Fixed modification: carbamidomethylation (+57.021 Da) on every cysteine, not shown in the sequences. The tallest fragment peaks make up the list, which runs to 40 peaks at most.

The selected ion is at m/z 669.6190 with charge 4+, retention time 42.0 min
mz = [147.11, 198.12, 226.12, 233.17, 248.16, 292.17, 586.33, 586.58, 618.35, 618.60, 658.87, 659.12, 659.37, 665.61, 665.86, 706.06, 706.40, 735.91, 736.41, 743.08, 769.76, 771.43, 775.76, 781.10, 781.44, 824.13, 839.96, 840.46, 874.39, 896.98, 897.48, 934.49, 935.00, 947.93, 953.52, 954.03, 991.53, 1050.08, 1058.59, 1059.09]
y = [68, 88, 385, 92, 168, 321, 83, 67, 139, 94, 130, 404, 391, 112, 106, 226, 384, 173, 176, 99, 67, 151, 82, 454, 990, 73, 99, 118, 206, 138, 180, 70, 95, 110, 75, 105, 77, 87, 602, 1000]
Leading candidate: none found
Measured neutral mass: 2674.447 Da

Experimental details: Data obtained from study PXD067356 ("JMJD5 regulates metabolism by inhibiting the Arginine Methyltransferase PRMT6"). Species listed for the study: Homo sapiens and Mus musculus. The sample: genotype: JMJD5 catalytically dead mutant. Proteolysis: trypsin. Data were collected with HCD fragmentation on Orbitrap Fusion Lumos.